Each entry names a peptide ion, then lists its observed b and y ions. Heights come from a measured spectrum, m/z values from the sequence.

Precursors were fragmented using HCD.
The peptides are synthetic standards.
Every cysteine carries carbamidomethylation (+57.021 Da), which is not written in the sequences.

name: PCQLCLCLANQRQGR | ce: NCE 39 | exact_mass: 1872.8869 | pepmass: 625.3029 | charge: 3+
| m/z | intensità (%) | assegnazione |
| :--- | :--- | :--- |
| 175.119 | 61 | y1 |
| 232.140 | 9 | y2 |
| 258.091 | 68 | b2 |
| 360.199 | 34 | y3 |
| 386.149 | 35 | b3 |
| 471.765 | 8 | y8^2 |
| 551.780 | 31 | y9^2 |
| 608.322 | 48 | y10^2 |
| 688.338 | 96 | y11^2 |
| 744.880 | 80 | y12^2 |
| 808.909 | 64 | y13^2 |
| 888.924 | 100 | y14^2 |
//

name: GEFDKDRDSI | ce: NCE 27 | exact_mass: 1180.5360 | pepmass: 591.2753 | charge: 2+
| m/z | intensità (%) | assegnazione |
| :--- | :--- | :--- |
| 132.102 | 2 | y1 |
| 187.071 | 26 | b2 |
| 219.134 | 6 | y2 |
| 334.140 | 7 | b3 |
| 367.196 | 10 | y6^2 |
| 424.709 | 14 | y7^2 |
| 449.167 | 7 | b4 |
| 482.212 | 32 | b8^2 |
| 490.262 | 12 | y4 |
| 498.243 | 100 | y8^2 |
| 525.728 | 22 | b9^2 |
| 562.765 | 10 | y9^2 |
| 577.262 | 1 | b5 |
| 605.289 | 31 | y5 |
| 692.289 | 7 | b6 |
| 733.384 | 31 | y6 |
| 848.411 | 39 | y7 |
| 963.417 | 4 | b8 |
| 995.479 | 25 | y8 |
| 1050.449 | 2 | b9 |
//

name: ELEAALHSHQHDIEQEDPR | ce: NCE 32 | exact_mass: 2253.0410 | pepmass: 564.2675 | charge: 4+
| m/z | intensità (%) | assegnazione |
| :--- | :--- | :--- |
| 175.119 | 5 | y1 |
| 243.134 | 3 | b2 |
| 272.172 | 100 | y2 |
| 387.199 | 1 | y3 |
| 516.241 | 3 | y4 |
| 628.298 | 2 | y16^3 |
| 644.300 | 4 | y5 |
| 671.312 | 1 | y17^3 |
| 684.818 | 3 | b12^2 |
| 745.835 | 1 | y12^2 |
| 773.342 | 3 | y6 |
| 805.882 | 2 | b14^2 |
| 814.364 | 2 | y13^2 |
//

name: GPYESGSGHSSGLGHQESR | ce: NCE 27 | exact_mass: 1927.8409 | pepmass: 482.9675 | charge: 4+
| m/z | intensità (%) | assegnazione |
| :--- | :--- | :--- |
| 155.081 | 53 | b2 |
| 175.119 | 2 | y1 |
| 260.130 | 2 | y4^2 |
| 262.151 | 14 | y2 |
| 318.145 | 17 | b3 |
| 328.659 | 10 | y5^2 |
| 357.170 | 8 | y6^2 |
| 391.194 | 9 | y3 |
| 398.859 | 7 | y11^3 |
| 413.712 | 2 | y7^2 |
| 417.866 | 5 | y12^3 |
| 436.680 | 2 | b9^2 |
| 442.223 | 5 | y8^2 |
| 446.876 | 7 | y13^3 |
| 447.187 | 9 | b4 |
| 465.884 | 27 | y14^3 |
| 485.739 | 10 | y9^2 |
| 494.894 | 100 | y15^3 |
| 519.252 | 25 | y4 |
| 529.255 | 30 | y10^2 |
| 537.908 | 46 | y16^3 |
| 591.241 | 1 | b6 |
| 592.263 | 78 | y17^3 |
| 597.784 | 10 | y11^2 |
| 608.765 | 2 | b13^2 |
| 624.614 | 1 | y18^3 |
| 626.295 | 10 | y12^2 |
| 656.311 | 4 | y5 |
| 669.811 | 8 | y13^2 |
| 698.322 | 17 | y14^2 |
| 713.333 | 11 | y6 |
| 741.838 | 84 | y15^2 |
| 806.359 | 17 | y16^2 |
| 883.438 | 2 | y8 |
| 970.470 | 3 | y9 |
| 1057.502 | 5 | y10 |
//

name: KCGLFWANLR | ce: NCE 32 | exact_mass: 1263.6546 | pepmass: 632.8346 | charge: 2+
| m/z | intensità (%) | assegnazione |
| :--- | :--- | :--- |
| 175.119 | 13 | y1 |
| 288.203 | 4 | y2 |
| 289.133 | 18 | b2 |
| 346.154 | 3 | b3 |
| 402.246 | 6 | y3 |
| 459.238 | 6 | b4 |
| 473.283 | 22 | y4 |
| 568.787 | 3 | y9^2 |
| 606.307 | 5 | b5 |
| 659.362 | 43 | y5 |
| 792.386 | 3 | b6 |
| 806.431 | 58 | y6 |
| 863.423 | 2 | b7 |
| 919.515 | 13 | y7 |
| 976.536 | 88 | y8 |
| 1090.550 | 1 | b9 |
| 1136.567 | 100 | y9 |
//

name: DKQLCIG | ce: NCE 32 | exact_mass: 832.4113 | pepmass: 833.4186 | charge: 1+
| m/z | intensità (%) | assegnazione |
| :--- | :--- | :--- |
| 244.129 | 62 | b2 |
| 349.154 | 21 | y3 |
| 372.188 | 100 | b3 |
| 462.238 | 11 | y4 |
| 485.272 | 88 | b4 |
| 590.297 | 7 | y5 |
| 645.302 | 79 | b5 |
| 718.392 | 7 | y6 |
| 758.387 | 48 | b6 |
//

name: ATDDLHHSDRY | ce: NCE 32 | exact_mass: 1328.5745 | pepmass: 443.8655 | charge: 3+
| m/z | intensità (%) | assegnazione |
| :--- | :--- | :--- |
| 173.092 | 15 | b2 |
| 182.081 | 2 | y1 |
| 338.182 | 18 | y2 |
| 339.154 | 15 | y5^2 |
| 407.683 | 50 | y6^2 |
| 453.209 | 14 | y3 |
| 464.225 | 24 | y7^2 |
| 521.739 | 26 | y8^2 |
| 540.241 | 48 | y4 |
| 579.252 | 66 | y9^2 |
| 629.776 | 45 | y10^2 |
| 677.300 | 100 | y5 |
| 814.359 | 22 | y6 |
| 927.443 | 2 | y7 |
| 1042.470 | 1 | y8 |
//

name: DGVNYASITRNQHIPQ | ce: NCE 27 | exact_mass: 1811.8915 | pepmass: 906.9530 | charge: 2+
| m/z | intensità (%) | assegnazione |
| :--- | :--- | :--- |
| 147.076 | 5 | y1 |
| 244.129 | 100 | y2 |
| 272.124 | 2 | b3 |
| 357.213 | 5 | y3 |
| 386.167 | 2 | b4 |
| 494.272 | 2 | y4 |
| 549.230 | 2 | b5 |
| 620.267 | 1 | b6 |
| 660.321 | 3 | b12^2 |
| 728.850 | 56 | b13^2 |
| 771.395 | 14 | y13^2 |
| 785.392 | 42 | b14^2 |
| 833.918 | 2 | b15^2 |
| 849.440 | 3 | y15^2 |
| 892.475 | 1 | y7 |
| 993.522 | 3 | y8 |
| 1077.532 | 1 | b10 |
| 1106.607 | 1 | y9 |
| 1191.575 | 1 | b11 |
| 1193.639 | 4 | y10 |
| 1264.676 | 3 | y11 |
| 1319.634 | 8 | b12 |
| 1427.739 | 1 | y12 |
| 1456.693 | 6 | b13 |
| 1541.782 | 11 | y13 |
| 1569.777 | 41 | b14 |
//

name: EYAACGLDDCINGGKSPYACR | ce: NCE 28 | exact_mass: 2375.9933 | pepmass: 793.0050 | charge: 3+
| m/z | intensità (%) | assegnazione |
| :--- | :--- | :--- |
| 175.119 | 6 | y1 |
| 293.113 | 30 | b2 |
| 333.655 | 3 | y5^2 |
| 335.150 | 5 | y2 |
| 364.150 | 21 | b3 |
| 406.187 | 8 | y3 |
| 435.187 | 5 | b4 |
| 555.261 | 9 | y10^2 |
| 569.250 | 3 | y4 |
| 595.218 | 2 | b5 |
| 611.803 | 5 | y11^2 |
| 666.303 | 33 | y5 |
| 691.819 | 20 | y12^2 |
| 749.332 | 21 | y13^2 |
| 753.335 | 35 | y6 |
| 806.846 | 48 | y14^2 |
| 863.388 | 20 | y15^2 |
| 881.430 | 4 | y7 |
| 891.898 | 100 | y16^2 |
| 938.451 | 6 | y8 |
| 971.914 | 63 | y17^2 |
| 995.473 | 18 | y9 |
| 1007.432 | 45 | y18^2 |
| 1042.951 | 33 | y19^2 |
| 1109.516 | 27 | y10 |
| 1222.600 | 8 | y11 |
| 1382.630 | 7 | y12 |
| 1497.657 | 3 | y13 |
| 1612.684 | 4 | y14 |
//

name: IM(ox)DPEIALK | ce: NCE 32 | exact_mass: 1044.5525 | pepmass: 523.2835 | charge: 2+
| m/z | intensità (%) | assegnazione |
| :--- | :--- | :--- |
| 147.113 | 19 | y1 |
| 260.197 | 11 | y2 |
| 261.127 | 24 | b2 |
| 331.234 | 21 | y3 |
| 335.710 | 5 | y6^2 |
| 376.154 | 20 | b3 |
| 444.318 | 14 | y4 |
| 466.742 | 11 | y8^2 |
| 573.361 | 4 | y5 |
| 602.249 | 7 | b5 |
| 670.413 | 100 | y6 |
| 715.333 | 5 | b6 |
| 785.440 | 82 | y7 |
| 932.476 | 44 | y8 |
//

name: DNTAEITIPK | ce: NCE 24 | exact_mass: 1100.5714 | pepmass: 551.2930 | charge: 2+
| m/z | intensità (%) | assegnazione |
| :--- | :--- | :--- |
| 147.113 | 5 | y1 |
| 230.077 | 53 | b2 |
| 244.166 | 100 | y2 |
| 331.125 | 24 | b3 |
| 357.250 | 10 | y3 |
| 402.162 | 7 | b4 |
| 436.758 | 6 | y8^2 |
| 458.297 | 15 | y4 |
| 493.779 | 2 | y9^2 |
| 531.205 | 6 | b5 |
| 571.381 | 24 | y5 |
| 644.289 | 6 | b6 |
| 700.424 | 59 | y6 |
| 745.336 | 5 | b7 |
| 771.461 | 58 | y7 |
| 858.420 | 5 | b8 |
| 872.509 | 55 | y8 |
| 986.552 | 1 | y9 |
//